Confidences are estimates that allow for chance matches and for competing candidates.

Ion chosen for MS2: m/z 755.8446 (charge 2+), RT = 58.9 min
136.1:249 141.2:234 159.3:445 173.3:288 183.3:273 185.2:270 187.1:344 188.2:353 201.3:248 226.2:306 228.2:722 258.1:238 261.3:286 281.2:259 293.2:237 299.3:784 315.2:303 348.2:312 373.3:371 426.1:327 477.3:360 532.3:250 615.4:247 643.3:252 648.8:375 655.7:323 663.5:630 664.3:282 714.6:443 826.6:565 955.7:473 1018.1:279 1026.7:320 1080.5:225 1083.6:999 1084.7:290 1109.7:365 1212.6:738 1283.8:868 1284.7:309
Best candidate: INAEGAEYWESGGK (near certain, 99%)
Modifications: none; Source protein: General stress protein 26, putative (DR_1146, Q9RV83); Location: 150-163; Taxon: Deinococcus radiodurans; Neutral mass: 1509.675 Da; Stretches of unproven order: I1-N2, G12-K14
Peak labels: 136.1 (imm. Y) | 159.3 (imm. W) | 228.2 (b2) | 261.3 (y3) | 281.2 (b3-18) | 299.3 (b3) | 348.2 (y4) | 477.3 (y5) | 663.5 (y6) | 664.3 (y6 isotope) | 826.6 (y7) | 955.7 (y8) | 1026.7 (y9) | 1083.6 (y10) | 1084.7 (y10 isotope) | 1212.6 (y11) | 1283.8 (y12) | 1284.7 (y12 isotope)

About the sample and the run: Enzyme: trypsin. Fragmented using HCD. Low-resolution MS/MS; allow 0.5 m/z on fragment masses.